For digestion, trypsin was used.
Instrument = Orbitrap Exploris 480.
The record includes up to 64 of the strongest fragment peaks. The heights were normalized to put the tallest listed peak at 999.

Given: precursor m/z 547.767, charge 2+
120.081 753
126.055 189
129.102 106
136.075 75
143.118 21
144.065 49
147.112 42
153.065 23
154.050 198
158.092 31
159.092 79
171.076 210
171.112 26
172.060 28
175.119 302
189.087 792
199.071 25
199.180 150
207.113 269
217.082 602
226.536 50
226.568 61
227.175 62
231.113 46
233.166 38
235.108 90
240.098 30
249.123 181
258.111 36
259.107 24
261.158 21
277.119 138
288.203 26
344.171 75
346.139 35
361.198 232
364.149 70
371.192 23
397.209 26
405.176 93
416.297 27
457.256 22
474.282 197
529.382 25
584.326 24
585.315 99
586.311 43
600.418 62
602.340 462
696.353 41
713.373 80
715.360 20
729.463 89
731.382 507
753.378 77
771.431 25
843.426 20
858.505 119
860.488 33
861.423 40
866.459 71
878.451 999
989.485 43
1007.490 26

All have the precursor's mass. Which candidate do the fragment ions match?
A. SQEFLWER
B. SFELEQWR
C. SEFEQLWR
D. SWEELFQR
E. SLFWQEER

It's C: SEFEQLWR. Count the b and y ions that match: 2 for A, 6 for B, 9 for C, 2 for D and 2 for E.

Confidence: 0.99
Interpreted peaks: 120.081 imm F, 158.092 y_1-17, 159.092 imm W, 175.119 y_1, 189.087 a_2, 199.071 b_2-18, 217.082 b_2, 249.123 internal EF-28, 259.107 internal EF-18, 277.119 internal EF, 344.171 y_2-17, 346.139 b_3-18, 361.198 y_2, 364.149 b_3, 371.192 internal EQL, 405.176 internal FEQ, 457.256 y_3-17, 474.282 y_3, 584.326 y_4-18, 585.315 y_4-17, 602.340 y_4, 713.373 y_5-18, 731.382 y_5, 861.423 y_6-17, 878.451 y_6, 989.485 y_7-18, 1007.490 y_7
Probable co-eluting peptide: LLIGADLSYK/2 at m/z 546.82, with 147.112 y_1, 227.175 b_2, 397.209 y_3, 696.353 y_6, 753.378 y_7, 866.459 y_8